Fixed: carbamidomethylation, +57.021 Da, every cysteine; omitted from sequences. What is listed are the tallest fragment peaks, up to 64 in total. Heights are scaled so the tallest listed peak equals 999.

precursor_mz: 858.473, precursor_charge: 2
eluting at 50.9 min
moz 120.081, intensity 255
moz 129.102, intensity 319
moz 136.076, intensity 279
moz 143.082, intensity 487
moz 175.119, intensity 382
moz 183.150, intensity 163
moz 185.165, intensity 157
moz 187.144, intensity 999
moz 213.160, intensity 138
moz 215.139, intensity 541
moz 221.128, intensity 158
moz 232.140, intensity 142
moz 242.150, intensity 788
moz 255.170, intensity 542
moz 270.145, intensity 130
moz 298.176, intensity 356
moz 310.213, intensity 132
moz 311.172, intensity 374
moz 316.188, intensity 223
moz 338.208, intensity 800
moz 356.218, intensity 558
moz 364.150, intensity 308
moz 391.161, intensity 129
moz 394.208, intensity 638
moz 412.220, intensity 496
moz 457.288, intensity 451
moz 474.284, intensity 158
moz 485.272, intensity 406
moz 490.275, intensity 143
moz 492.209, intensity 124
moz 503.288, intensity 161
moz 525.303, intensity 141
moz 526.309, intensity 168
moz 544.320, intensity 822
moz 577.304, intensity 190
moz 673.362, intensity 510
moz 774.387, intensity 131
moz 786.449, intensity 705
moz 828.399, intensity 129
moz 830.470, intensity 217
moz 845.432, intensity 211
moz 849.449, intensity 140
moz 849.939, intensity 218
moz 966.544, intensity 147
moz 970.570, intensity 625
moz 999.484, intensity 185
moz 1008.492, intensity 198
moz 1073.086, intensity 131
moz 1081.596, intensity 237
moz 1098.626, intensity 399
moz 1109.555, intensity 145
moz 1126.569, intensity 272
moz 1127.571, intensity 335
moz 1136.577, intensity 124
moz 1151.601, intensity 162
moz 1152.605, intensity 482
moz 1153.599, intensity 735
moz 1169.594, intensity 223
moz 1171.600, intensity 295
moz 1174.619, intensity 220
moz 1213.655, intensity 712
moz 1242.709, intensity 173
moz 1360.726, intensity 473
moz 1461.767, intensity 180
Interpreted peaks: 175.119 (y1+), 232.140 (y2+), 457.288 (y4+), 544.320 (y5+), 673.362 (y6+), 786.449 (y7+), 970.570 (y9+), 1098.626 (y10+), 1213.655 (y11+), 1360.726 (y12+), 1461.767 (y13+), 255.170 (b2+), 356.218 (b3+), 503.288 (b4+), 526.309 (y5-H2O+), 1081.596 (y10-NH3+), 338.208 (b3-H2O+), 485.272 (b4-H2O+), 187.144 (internal LT-CO), 215.139 (internal LT), 242.150 (internal QL), 364.150 (internal TFD), 391.161 (internal FDQ), 492.209 (internal TFDQ), 120.081 (Imm-F)
Sequence: [+27.9949]-ILTFDQLALESPKGR
Match probability: 90%
Could also be: none found
PTMs: formylation on the N-terminus; Intensity explained: 54%; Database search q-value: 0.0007; Source protein: Large ribosomal subunit protein eL18 (Rpl18, P35980); Residues: 120-134; Protein's organism: Mus musculus; Measured neutral mass: 1714.931 Da

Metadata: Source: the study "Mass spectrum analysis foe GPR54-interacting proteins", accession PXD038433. The sample derives from Mus musculus. Anti-Gpr54 co-IP from RAW264.7 whole-cell lysates; on-bead urea/DTT/iodoacetamide, trypsin digestion; nanoLC C18 (15 cm MagicC18) 100 min acetonitrile gradient; Q Exactive data-dependent top-10 MS/MS; Proteome Discoverer label-free search. The sample: strain: RAW264.7; material: macrophage cell line whole-cell lysate; time: 20 minutes; extract: anti-Gpr54 immunoprecipitation, on-bead tryptic digest. Protease for the digest: trypsin. Fragment spectra were generated by HCD and measured on Q Exactive.